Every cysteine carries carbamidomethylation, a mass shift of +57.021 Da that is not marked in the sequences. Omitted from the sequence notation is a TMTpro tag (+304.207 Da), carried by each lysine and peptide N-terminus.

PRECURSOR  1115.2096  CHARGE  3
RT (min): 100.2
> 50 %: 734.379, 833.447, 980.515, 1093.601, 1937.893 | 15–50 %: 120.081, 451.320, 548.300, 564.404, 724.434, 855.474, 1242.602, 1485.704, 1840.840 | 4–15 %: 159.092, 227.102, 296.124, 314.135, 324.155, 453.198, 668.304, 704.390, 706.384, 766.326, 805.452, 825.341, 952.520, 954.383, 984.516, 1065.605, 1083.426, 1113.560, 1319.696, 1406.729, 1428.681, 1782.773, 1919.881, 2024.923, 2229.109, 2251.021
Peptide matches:
1. GADWVFLPESPPEEGWEEEMCLK (0.99)
Monoisotopic mass: 3342.6074 Da
Matched intensity: 93%
Backbone bonds with an ion: 17 of 22
Taxon: Rattus norvegicus
Fragment annotation: b5 833.447; b6 980.515; y13 1937.893; b7 1093.601; b4 734.379; b3 548.300; y1 451.320; F immonium 120.081; y3 724.434; y4 855.474; y2 564.404; y7 1242.602; y9 1485.704; y12 1840.840; y5 984.516; y6 1113.560; int(PES) 314.135; int(PE) 227.102; a5 805.452; a6 952.520; int(PPEE) 453.198; a7 1065.605; y16 2251.021; y13-H2O 1919.881; a4 706.384; int(PES-H2O) 296.124; b9 1319.696; b10 1406.729; int(PPE) 324.155; W immonium 159.092; y8 1428.681; y14 2024.923

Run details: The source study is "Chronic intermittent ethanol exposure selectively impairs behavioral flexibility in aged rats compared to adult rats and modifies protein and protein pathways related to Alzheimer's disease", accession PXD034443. Origin (species): Rattus norvegicus. Sample details: material: hippocampus; time: young adult (8 weeks old at start); tmt mix: ethanol gavage and water gavage rats; fraction: 18. The sample was digested using trypsin. The data come from Q Exactive HF.